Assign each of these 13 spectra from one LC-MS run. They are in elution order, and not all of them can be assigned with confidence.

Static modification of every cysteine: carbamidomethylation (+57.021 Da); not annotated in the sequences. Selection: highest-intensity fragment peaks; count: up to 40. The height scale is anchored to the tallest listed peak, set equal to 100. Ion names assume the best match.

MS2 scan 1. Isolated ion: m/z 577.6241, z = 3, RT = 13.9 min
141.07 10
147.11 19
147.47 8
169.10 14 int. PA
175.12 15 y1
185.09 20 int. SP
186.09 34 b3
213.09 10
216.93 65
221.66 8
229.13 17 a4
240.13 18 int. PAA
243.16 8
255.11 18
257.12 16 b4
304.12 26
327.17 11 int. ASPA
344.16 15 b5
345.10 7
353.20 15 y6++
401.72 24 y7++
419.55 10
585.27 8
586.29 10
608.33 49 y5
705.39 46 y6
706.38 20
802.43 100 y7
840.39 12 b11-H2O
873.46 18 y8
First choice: AGGASPAASSTAPPPAQHR
Probability correct: 0.90
Formula: C72H115N25O25 | Matched intensity: 65% | Neutral mass: 1729.850 Da

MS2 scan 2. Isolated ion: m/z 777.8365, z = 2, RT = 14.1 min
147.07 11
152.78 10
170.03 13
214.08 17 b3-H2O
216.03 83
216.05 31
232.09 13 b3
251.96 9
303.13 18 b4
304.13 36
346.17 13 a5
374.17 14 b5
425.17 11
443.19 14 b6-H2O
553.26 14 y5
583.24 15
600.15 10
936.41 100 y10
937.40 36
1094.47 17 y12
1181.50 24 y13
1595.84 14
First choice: SSGAASSAPGGGDGGEYK
Probability correct: 0.90
Formula: C62H95N19O28 | Matched intensity: 47% | Neutral mass: 1553.658 Da

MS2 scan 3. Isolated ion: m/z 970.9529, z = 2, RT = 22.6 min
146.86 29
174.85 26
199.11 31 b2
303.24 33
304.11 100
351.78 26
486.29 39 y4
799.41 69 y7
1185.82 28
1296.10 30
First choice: TPSPKEEDEEPESPLEK
Probability correct: 0.60
Neutral mass: 1939.891 Da

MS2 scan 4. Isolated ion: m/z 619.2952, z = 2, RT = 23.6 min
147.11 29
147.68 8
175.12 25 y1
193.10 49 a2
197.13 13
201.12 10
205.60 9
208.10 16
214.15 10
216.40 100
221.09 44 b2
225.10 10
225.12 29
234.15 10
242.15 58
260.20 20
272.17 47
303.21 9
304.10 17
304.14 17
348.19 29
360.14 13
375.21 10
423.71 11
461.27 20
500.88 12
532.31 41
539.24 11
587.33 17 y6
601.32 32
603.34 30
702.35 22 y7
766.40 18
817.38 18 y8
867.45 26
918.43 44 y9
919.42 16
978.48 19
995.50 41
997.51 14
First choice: GYVTDDGQGLGR
Probability correct: 0.99
Formula: C51H80N16O20 | Matched intensity: 23% | Neutral mass: 1236.576 Da

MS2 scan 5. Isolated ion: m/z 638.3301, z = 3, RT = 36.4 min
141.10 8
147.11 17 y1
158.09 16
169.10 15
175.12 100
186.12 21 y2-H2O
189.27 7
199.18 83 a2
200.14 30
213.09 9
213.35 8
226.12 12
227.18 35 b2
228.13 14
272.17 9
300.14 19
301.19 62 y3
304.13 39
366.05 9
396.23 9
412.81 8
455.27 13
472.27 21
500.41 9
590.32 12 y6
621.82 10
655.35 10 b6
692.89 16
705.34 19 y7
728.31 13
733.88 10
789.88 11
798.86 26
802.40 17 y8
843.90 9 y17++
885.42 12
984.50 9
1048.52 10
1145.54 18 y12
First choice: LIAYGHLTGNAPDSTTPGK
Probability correct: 0.90
Formula: C84H133N23O28 | Matched intensity: 39% | Neutral mass: 1911.968 Da

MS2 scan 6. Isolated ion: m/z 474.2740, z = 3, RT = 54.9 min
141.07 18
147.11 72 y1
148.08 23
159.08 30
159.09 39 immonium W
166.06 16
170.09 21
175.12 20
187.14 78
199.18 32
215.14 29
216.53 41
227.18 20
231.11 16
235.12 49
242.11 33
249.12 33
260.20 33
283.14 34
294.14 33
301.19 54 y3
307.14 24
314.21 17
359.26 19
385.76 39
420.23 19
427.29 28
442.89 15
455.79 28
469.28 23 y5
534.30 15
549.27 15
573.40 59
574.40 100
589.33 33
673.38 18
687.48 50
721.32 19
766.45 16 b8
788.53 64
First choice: GRGPVVSLWPAPGK
Probability correct: 0.90
Formula: C66H105N19O16 | Matched intensity: 15% | Neutral mass: 1419.800 Da

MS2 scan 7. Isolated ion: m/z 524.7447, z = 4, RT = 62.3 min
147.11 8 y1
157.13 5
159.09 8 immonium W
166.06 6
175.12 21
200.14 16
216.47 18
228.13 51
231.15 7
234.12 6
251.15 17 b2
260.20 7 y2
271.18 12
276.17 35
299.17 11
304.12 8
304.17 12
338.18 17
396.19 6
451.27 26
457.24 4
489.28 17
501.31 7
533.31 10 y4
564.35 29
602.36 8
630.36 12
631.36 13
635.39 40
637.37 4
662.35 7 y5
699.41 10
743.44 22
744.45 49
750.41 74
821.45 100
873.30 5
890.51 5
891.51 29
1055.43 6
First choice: LHQFFRDMDDEESWIK
Probability correct: 0.90
Formula: C94H134N24O29S | Matched intensity: 8% | Neutral mass: 2094.950 Da

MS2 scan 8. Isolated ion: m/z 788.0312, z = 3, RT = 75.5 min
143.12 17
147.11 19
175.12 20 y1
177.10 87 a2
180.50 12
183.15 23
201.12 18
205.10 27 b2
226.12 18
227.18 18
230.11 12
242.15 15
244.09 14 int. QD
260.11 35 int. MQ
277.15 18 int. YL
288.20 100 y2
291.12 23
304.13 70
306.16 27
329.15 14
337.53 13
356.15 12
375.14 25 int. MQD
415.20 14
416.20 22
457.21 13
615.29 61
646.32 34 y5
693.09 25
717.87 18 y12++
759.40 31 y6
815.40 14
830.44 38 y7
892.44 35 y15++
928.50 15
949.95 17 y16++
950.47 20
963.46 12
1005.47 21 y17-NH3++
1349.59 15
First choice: GFMQDAYDGRDYLALNEDLR
Probability correct: 0.45
Close rivals: GFMQDAYDGRDYIALNEDLR [0.45]
The sequence fits with Ile and with Leu.
Neutral mass: 2361.072 Da

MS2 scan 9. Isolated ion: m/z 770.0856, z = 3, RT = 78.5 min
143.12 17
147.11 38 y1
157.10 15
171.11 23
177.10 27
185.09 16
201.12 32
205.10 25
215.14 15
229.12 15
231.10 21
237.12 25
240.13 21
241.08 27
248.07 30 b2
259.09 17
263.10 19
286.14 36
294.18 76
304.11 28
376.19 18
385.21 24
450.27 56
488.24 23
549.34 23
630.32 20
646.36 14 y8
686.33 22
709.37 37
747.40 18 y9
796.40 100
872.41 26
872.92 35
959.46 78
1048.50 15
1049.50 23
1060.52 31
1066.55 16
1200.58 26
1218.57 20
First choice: SCLAAGLLQHQVAIVTGGGTGIGK
Probability correct: 0.60
Neutral mass: 2307.235 Da

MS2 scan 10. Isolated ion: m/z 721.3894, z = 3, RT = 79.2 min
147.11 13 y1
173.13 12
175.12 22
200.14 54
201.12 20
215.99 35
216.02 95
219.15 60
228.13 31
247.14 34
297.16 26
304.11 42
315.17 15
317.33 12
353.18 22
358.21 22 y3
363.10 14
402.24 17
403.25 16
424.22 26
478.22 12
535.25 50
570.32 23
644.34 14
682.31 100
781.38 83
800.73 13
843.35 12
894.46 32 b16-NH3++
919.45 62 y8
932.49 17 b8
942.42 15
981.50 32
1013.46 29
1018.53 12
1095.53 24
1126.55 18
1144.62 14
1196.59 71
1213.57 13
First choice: FKLPPGEYIVVPSTFEPNK
Probability correct: 0.90
Formula: C104H156N22O28 | Matched intensity: 12% | Neutral mass: 2161.146 Da
Further peaks fit a co-eluting peptide: VFTNSLVFGTSDR/2 at m/z 721.87, with 175.12: y1, 247.14: b2, 478.22: y4, 535.25: y5, 682.31: y6, 781.38: y7, 981.50: y9, 1095.53: y10, 1196.59: y11

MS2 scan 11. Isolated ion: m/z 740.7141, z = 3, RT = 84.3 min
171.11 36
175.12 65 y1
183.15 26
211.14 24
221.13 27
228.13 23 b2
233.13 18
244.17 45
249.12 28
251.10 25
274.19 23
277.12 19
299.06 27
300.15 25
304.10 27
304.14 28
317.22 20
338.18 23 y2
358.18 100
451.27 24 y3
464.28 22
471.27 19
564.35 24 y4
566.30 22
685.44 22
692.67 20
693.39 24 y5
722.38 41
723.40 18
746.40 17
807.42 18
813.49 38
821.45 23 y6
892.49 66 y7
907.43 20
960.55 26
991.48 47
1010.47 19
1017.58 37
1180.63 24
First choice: INLLSHDYGDTVAQELLYR
Probability correct: 0.90
Formula: C99H154N26O32 | Matched intensity: 23% | Neutral mass: 2219.120 Da

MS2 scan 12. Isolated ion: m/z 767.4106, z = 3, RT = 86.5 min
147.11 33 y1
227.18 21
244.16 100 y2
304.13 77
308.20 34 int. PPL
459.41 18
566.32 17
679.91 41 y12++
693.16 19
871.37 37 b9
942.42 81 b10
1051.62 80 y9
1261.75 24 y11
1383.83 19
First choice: DPSSGQEVAAPPLPQLQVLEPK
Probability correct: 0.90
Formula: C102H166N26O34 | Matched intensity: 71% | Neutral mass: 2299.210 Da

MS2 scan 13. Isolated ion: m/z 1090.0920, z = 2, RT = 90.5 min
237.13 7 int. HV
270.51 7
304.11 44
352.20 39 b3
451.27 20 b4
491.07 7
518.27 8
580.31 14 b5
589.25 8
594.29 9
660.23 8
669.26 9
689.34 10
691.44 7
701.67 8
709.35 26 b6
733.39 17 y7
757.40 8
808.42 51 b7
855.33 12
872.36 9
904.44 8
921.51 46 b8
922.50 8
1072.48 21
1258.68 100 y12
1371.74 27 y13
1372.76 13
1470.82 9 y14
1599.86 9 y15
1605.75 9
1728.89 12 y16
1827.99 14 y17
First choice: TLHVEEVIPSVIEPSFGLGR
Probability correct: 0.90
Formula: C99H159N25O30 | Matched intensity: 65% | Neutral mass: 2178.169 Da

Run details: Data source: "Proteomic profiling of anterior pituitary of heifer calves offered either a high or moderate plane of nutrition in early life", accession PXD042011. Sample organism: Bos taurus. Sample details: material: anterior pituitary; time: 21 weeks of age. Enzymatic digestion was performed using trypsin. Acquisition: HCD on Q Exactive HF.